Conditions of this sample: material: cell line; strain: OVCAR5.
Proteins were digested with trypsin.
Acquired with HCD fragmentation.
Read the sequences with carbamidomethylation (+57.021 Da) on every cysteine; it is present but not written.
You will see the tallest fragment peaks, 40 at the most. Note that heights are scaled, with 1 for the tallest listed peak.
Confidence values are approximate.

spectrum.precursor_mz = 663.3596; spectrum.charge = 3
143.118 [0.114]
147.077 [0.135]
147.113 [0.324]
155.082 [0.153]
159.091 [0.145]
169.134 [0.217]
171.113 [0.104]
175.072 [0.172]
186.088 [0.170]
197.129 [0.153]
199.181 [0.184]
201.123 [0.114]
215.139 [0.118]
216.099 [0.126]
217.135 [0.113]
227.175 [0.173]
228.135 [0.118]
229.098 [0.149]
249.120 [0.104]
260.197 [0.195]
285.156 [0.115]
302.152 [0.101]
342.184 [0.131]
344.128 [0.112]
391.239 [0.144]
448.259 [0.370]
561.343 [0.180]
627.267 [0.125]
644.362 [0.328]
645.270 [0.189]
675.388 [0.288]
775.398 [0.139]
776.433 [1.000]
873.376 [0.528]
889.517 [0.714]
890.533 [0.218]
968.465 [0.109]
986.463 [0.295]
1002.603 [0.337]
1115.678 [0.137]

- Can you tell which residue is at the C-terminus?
  Residue: lysine (K).

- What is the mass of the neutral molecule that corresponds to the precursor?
  1987.057 Da, which is the difference m/z − 1.00728 multiplied by 3.

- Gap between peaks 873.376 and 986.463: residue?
  The gap is 113.087, which matches leucine or isoleucine (L/I), residue mass 113.084.

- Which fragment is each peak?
  147.11 → y1+
260.20 → y2+
391.24 → y3+
448.26 → y4+
561.34 → y5+
675.39 → y6+
776.43 → y7+
889.52 → y8+
1002.60 → y9+
1115.68 → y10+
175.07 → b2+
873.38 → b9+
986.46 → b10+
627.27 → b7-H2O+
147.08 → a2+
143.12 → GI-CO internal
171.11 → GI internal
186.09 → GQ internal
197.13 → LT-H2O internal
199.18 → LL-CO internal
215.14 → LT internal
216.10 → TN internal
227.18 → LL internal
228.14 → NL internal
285.16 → NLG internal
302.15 → LGM internal
342.18 → PML internal
344.13 → DPM internal

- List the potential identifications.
  SSGQGIDPMLLLTNLGMIK (secure)

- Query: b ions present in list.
  b2, b9 and b10.

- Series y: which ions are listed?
  y1, y2, y3, y4, y5, y6, y7, y8, y9 and y10.

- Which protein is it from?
  Pannexin-1 (PANX1, Q96RD7), residues 356 to 374.

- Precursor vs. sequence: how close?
  The calculated m/z equals 663.3567; accordingly, the error equals +4.4 ppm.